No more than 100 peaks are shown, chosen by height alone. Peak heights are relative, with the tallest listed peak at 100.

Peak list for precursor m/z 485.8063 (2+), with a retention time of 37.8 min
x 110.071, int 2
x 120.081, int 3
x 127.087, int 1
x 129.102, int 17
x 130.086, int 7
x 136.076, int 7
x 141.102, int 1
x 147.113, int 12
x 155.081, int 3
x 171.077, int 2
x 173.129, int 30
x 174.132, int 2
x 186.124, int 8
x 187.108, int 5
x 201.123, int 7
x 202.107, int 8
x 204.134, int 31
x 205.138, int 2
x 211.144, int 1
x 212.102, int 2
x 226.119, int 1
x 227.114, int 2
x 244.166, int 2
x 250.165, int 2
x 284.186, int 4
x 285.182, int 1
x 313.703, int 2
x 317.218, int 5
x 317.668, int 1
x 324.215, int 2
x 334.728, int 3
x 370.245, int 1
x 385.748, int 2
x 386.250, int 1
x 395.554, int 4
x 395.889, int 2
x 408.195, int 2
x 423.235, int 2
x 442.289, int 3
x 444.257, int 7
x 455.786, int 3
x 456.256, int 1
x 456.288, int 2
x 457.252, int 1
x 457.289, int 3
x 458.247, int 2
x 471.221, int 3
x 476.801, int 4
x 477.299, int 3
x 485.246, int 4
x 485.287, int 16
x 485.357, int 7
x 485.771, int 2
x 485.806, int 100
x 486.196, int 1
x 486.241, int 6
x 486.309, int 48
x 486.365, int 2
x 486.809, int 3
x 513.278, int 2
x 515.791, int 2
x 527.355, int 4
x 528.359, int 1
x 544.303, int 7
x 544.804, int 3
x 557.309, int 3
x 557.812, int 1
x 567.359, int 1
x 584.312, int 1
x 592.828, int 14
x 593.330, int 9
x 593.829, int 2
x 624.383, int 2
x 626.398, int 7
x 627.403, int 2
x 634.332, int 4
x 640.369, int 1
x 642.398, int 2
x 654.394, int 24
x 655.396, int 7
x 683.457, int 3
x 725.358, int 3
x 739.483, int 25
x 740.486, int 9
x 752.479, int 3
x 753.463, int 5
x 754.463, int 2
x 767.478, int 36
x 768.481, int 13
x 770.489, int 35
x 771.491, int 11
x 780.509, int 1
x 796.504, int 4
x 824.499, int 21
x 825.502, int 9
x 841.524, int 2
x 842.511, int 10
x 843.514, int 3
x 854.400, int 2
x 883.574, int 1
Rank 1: TVLRPSLGK
ID confidence: confident
Modified residues: none; Monoisotopic mass: 969.5971 Da; Error: +1.0 ppm; Explained intensity: 71%; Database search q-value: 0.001; From protein: Wee1-like protein kinase 2 (WEE2, P0C1S8); Residues: 484-492; Observed mass: 969.598 Da
Labelled peaks: y(1)-H2O (129.102), y(1)-NH3 (130.086), y(1) (147.113), a(2) (173.129), a(2) isotope (174.132), y(2)-H2O (186.124), y(2)-NH3 (187.108), b(2) (201.123), y(2) (204.134), y(2) isotope (205.138), b(5)++ (284.186), y(3) (317.218), y(7)++ (385.748), y(7)++ isotope (386.250), precursor-H2O++ (476.801), precursor-H2O++ isotope (477.299), precursor++ (485.806), precursor++ isotope (486.309), precursor++ 2nd isotope (486.809), b(5) (567.359), a(6) (626.398), a(6) isotope (627.403), b(6) (654.394), b(6) isotope (655.396), a(7) (739.483), a(7) isotope (740.486), y(7)-H2O (752.479), y(7)-NH3 (753.463), y(7)-NH3 isotope (754.463), b(7) (767.478), b(7) isotope (768.481), y(7) (770.489), y(7) isotope (771.491), a(8) (796.504), b(8) (824.499), b(8) isotope (825.502)

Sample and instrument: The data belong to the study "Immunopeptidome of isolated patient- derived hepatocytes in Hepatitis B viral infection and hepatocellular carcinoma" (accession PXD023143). Sample species: Homo sapiens. Experimental condition: extract: HLA-I bound peptides (immunoprecipitation). The peptides went into the measurement without being digested by a protease. Measured on Orbitrap Fusion Lumos (HCD).